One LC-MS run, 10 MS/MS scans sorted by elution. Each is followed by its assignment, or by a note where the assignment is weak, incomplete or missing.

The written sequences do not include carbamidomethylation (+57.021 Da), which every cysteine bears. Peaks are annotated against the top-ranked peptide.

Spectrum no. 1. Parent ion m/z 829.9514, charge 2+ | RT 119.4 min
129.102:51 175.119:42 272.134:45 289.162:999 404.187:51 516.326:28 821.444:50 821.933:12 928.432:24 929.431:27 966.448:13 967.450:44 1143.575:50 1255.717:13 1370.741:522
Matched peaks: y1 at 175.119; y2-NH3 at 272.134; y2 at 289.162; y3 at 404.187; b4 at 516.326; parent-NH3(2+) at 821.444; y11 at 1143.575; b12 at 1255.717; b13 at 1370.741
Hits:
1. VFLRPGTGNISIN[Deamidated]NR - 90%
Species: Pseudomonas putida

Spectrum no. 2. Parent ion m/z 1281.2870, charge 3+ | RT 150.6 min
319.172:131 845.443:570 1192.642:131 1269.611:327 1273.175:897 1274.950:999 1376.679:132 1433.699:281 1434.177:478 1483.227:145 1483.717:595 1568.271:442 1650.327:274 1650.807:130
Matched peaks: y3 at 319.172; y7 at 845.443; parent-NH3(3+) at 1274.950; y24(2+) at 1376.679; y25(2+) at 1433.699; y26(2+) at 1483.227; y26(2+) M+1 at 1483.717; y28(2+) at 1568.271
Hits:
1. AINDQYGIVNGHVETVHSFTNDQNLIDNFHKGSR as its M+2 isotope - 25%
2. ALNDQYGIVNGHVETVHSFTNDQNLIDNFHKGSR as its M+2 isotope - 25%
3. AINDQYGIVN[Deamidated]GHVETVHSFTNDQNLIDNFHKGSR as its M+1 isotope - 5%
4. none of these - 45%

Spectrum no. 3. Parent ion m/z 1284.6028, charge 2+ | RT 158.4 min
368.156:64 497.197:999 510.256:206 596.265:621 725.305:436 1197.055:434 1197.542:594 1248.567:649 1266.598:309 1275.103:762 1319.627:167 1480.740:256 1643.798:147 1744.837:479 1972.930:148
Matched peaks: b4 at 368.156; b5 at 497.197; y4 at 510.256; b6 at 596.265; b7 at 725.305; y13 at 1480.740; y14 at 1643.798; y15 at 1744.837; y17 at 1972.930
Hits:
1. VN[Ammonia-loss]GNEVEVTYTNAEGEQKITFDK - 20%
2. VNGN[Ammonia-loss]EVEVTYTNAEGEQKITFDK - 20%
3. none of these - 60%
Too few site-determining ions to place the modification firmly.

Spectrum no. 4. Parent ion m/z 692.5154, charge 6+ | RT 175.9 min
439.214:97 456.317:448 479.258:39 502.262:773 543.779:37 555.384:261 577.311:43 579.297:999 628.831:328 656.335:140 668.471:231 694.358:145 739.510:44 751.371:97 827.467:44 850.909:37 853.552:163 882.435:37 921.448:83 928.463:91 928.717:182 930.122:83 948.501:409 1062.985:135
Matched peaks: b4 at 439.214; y8(2+) at 479.258; y4 at 502.262; y9(2+) at 543.779; y10(2+) at 579.297; y11(2+) at 628.831; y12(2+) at 694.358; y13(2+) at 751.371; y17(2+) at 948.501; b21(2+) at 1062.985
Hits:
1. MVAHPIVGDQSTHGGYCGSAVKPIALNMVAEIARDPETR as its M+2 isotope - 90%
Species: Pseudomonas putida

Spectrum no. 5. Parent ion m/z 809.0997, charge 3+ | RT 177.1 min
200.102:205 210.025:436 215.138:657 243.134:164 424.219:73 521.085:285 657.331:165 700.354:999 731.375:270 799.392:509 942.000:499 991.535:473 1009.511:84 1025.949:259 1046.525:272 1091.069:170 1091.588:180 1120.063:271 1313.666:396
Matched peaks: int(AQ) at 200.102; a2 at 215.138; b2 at 243.134; b4-H2O at 424.219; y11(2+) at 657.331; y16(2+) at 942.000; y17(2+) at 991.535; b18-NH3(2+) at 1009.511; y19(2+) at 1091.069; y11 at 1313.666
Hits:
1. ELAQVEQALKPLDQEADRLEK as its M+2 isotope - 60%
2. none of these - 40%

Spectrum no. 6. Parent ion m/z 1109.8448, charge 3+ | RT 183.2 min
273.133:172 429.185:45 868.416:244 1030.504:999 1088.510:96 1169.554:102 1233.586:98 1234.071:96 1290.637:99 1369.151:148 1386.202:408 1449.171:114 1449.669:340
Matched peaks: a2 at 273.133; b3 at 429.185; y15(2+) at 868.416; y18(2+) at 1030.504; y20(2+) at 1169.554; y21(2+) at 1233.586; y24(2+) at 1369.151; y25(2+) at 1449.171; y25(2+) M+1 at 1449.669
Hits:
1. NWQCGTLQYDPNLPERLDASYIAEDNSR as its M+2 isotope - 60%
2. none of these - 40%

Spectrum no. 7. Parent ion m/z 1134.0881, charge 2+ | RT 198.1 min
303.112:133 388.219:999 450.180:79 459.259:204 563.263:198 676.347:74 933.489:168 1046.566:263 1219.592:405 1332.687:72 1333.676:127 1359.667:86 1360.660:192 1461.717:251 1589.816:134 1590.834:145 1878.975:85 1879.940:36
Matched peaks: b3 at 303.112; y4 at 388.219; b4 at 450.180; y5 at 459.259; b5 at 563.263; b6 at 676.347; b8 at 933.489; b9 at 1046.566; y12 at 1219.592; y13 at 1332.687; y14 at 1461.717; y15 at 1589.816
Hits:
1. ACAFLLKELPDFNSSLAPSGK as its M+2 isotope - 90%
Species: Pseudomonas putida

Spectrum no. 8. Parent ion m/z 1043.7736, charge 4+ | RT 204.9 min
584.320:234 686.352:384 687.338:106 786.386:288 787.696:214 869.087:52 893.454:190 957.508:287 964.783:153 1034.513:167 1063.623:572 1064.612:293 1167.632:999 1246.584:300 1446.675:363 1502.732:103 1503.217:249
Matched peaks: y11(2+) at 584.320; y6 at 686.352; y9 at 957.508; b29(3+) at 1034.513; y11 at 1167.632; b28(2+) at 1502.732
Hits:
1. GTQSYRGPCPPAGDNPHHYALTLIATDLPLGTLPEGLDR as its M+1 isotope - 45%
2. GTQSYRGPCPPAGDN[Deamidated]PHHYALTLIATDLPLGTLPEGLDR - 10%
3. none of these - 45%
Deamidation and a 13C precursor both add about 1 Da.

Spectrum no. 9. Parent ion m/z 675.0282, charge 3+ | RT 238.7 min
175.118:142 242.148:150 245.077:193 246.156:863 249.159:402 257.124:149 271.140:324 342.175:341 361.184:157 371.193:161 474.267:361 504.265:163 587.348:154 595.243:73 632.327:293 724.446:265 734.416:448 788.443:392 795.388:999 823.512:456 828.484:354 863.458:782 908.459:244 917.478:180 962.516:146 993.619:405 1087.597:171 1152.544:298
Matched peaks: y1 at 175.118; int(AIG) at 242.148; y2 at 246.156; b3 at 271.140; b4 at 342.175; y3 at 361.184; y4 at 474.267; y5 at 587.348; y6 at 734.416; y7 at 863.458; y8 at 962.516
Hits:
1. AAQAIGYVGAGTVEFLLDAR as its M+1 isotope - 99%
Species: Pseudomonas putida

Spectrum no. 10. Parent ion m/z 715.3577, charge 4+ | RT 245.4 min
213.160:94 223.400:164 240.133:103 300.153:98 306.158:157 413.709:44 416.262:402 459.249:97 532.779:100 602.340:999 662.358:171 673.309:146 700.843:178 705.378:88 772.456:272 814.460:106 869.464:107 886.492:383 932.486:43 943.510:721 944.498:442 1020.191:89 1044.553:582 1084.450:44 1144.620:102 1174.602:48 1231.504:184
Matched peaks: int(LAD) at 300.153; y3 at 416.262; y4 at 602.340; y6 at 772.456; y7-NH3 at 869.464; y7 at 886.492; y8 at 943.510; y9 at 1044.553; b11 at 1084.450; b12 at 1231.504
Hits:
1. GANSNMHATEAFLALADVTGNGLWLQR as its M+1 isotope - 90%
Species: Pseudomonas putida

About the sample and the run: Origin (species): Pseudomonas putida KT2440. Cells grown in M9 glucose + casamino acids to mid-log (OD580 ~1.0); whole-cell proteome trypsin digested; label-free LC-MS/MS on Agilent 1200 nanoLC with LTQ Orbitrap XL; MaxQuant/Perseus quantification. Sample details: strain: PaW85 (KT2440 isogenic); material: whole cells; genotype: truA deletion; medium: M9 glucose + casamino acids; time: mid-log phase. The enzyme used for digestion was trypsin. The instrument used was LTQ Orbitrap XL.